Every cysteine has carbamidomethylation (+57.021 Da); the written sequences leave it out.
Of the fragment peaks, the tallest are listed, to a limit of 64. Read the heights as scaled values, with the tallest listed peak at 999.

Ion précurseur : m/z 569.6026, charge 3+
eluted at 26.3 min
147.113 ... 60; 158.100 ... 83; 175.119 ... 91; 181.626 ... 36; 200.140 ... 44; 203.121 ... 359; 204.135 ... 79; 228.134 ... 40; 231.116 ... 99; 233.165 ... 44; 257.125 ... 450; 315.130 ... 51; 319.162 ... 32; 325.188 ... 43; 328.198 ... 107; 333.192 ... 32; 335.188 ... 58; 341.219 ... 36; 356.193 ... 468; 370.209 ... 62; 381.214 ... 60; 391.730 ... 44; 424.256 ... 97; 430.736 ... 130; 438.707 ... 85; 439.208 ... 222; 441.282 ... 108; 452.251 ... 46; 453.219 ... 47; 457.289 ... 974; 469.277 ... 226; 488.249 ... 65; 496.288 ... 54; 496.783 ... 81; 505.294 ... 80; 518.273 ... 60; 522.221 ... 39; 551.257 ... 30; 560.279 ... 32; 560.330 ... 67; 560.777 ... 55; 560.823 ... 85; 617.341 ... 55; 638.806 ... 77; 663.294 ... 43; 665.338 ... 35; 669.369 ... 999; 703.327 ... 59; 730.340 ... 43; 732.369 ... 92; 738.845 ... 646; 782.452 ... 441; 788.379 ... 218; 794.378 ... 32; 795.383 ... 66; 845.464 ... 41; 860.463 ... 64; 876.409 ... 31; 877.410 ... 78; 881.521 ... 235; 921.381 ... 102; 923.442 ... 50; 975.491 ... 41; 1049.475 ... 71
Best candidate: MVAENLKEESQEDGK
Match confidence: 99%
Modified residues: none; Formula: C69H115N19O29S; Precursor mass error: +1.8 ppm; Explained intensity: 22%; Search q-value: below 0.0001
Peak assignments: 147.113 y1; 204.135 y2; 319.162 y3; 663.294 y6; 921.381 y8; 1049.475 y9; 638.806 y11^2; 703.327 y12^2; 738.845 y13^2; 788.379 y14^2; 231.116 b2; 203.121 a2; 315.130 internal AEN
Probable co-eluting peptide: GAQVLPDPGKR, 2+, precursor 569.32. Ions: 175.119 y1; 257.125 b3; 356.193 b4; 457.289 y4; 469.277 b5; 669.369 y6; 782.452 y7; 881.521 y8

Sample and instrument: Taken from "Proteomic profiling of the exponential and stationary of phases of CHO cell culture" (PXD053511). The material is from Cricetulus griseus. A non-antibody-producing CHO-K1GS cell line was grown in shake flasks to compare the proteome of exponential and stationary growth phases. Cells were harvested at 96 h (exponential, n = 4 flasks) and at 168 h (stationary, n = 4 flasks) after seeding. Sample details: strain: CHO-K1GS (non-antibody producing); material: cell pellet; medium: CD FortiCHO with 4 mM L-glutamine; treatment: cycloheximide before harvest; dose: 100 µg/ml for 5 min; time: 96 h (exponential phase). Digestion: trypsin. The peptide ions were fragmented by HCD; the mass spectrometer was Orbitrap Eclipse.